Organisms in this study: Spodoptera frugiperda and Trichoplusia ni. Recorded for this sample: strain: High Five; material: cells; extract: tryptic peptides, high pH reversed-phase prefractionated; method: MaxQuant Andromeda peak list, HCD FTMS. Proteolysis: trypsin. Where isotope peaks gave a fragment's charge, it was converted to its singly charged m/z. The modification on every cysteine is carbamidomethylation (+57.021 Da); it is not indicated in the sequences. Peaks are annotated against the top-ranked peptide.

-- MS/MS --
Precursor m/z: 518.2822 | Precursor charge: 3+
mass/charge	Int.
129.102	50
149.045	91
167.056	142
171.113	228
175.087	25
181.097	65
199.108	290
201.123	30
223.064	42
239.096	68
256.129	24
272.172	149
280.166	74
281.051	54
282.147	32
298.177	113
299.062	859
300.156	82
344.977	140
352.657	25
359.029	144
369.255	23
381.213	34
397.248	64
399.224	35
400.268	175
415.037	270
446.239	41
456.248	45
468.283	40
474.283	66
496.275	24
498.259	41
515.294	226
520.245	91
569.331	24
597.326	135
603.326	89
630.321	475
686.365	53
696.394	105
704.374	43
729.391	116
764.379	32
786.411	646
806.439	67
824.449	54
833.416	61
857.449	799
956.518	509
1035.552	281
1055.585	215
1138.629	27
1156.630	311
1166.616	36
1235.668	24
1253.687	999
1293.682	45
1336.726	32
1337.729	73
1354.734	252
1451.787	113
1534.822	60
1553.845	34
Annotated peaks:
- y12, 1253.687
- y8, 857.449
- y7, 786.411
- y9, 956.518
- y5, 630.321
- y11, 1156.630
- b2, 199.108
- y13, 1354.734
- a2, 171.113
- y4, 515.294
- y10, 1055.585
- y3, 400.268
- y2, 272.172
- b6, 597.326
- y6, 729.391
- y14, 1451.787
- int PTV, 298.177
- b7, 696.394
- b3, 300.156
- int PTV-H2O, 280.166
- b9-H2O, 806.439
- b2-H2O, 181.097
- int PTVV, 397.248
- b9, 824.449
- b5, 498.259
- int PTVVA, 468.283
- int TPTV, 399.224
- y13-H2O, 1336.726
- b3-H2O, 282.147
- int TV, 201.123
- y11-H2O, 1138.629
- a6, 569.331
- y12-H2O, 1235.668
- int PTPTV, 496.275
Ranked matches:
  TPTPTVVAGVDDKPR - 99%
Bond coverage: 13 of 14
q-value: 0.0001
From protein: Zinc finger protein on ecdysone puffs isoform X1 (LOC113494806, A0A7E5VLA1)
Observed mass: 1551.825 Da